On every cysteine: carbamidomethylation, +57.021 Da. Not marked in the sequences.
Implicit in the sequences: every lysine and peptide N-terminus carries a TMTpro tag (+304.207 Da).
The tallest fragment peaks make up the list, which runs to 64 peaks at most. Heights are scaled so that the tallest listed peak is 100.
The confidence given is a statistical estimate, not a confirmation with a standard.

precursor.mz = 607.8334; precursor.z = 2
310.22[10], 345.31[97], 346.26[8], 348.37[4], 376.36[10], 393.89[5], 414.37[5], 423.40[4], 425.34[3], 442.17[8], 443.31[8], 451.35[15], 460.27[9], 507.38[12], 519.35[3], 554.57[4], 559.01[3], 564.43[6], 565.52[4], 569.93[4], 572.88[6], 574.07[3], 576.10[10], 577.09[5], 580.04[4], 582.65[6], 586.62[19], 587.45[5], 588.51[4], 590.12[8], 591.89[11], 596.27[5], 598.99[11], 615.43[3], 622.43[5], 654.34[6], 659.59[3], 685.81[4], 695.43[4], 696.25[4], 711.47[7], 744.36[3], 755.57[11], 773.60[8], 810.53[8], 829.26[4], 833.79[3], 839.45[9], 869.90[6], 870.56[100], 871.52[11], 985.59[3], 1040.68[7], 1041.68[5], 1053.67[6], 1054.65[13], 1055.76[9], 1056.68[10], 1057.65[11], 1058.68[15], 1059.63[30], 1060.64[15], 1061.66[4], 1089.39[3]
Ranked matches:
  AMFTN(deam)GLR 98%
Modified residues: deamidation on N5 | Calculated mass: 1213.6450 Da | Error: +6.0 ppm | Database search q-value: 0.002 | Source protein: Kelch-like ECH-associated protein 1 (KEAP1, Q14145) | Protein's organism: Homo sapiens | Order taken from the database: G6-L7
Peak assignments: 345.31 y3 | 348.37 a1 | 376.36 b1 | 460.27 y4 | 507.38 b2 | 598.99 precursor-H2O^2 | 654.34 b3 | 755.57 b4 | 839.45 y7 | 870.56 b5 | 871.52 b5+i | 1040.68 b7 | 1041.68 b7+i

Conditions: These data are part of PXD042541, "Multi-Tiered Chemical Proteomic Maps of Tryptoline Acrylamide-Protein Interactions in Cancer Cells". Species of origin: Homo sapiens. Digestion was done with trypsin. Fragmentation method: CID. The fragment scans are low resolution (about ±0.5 m/z).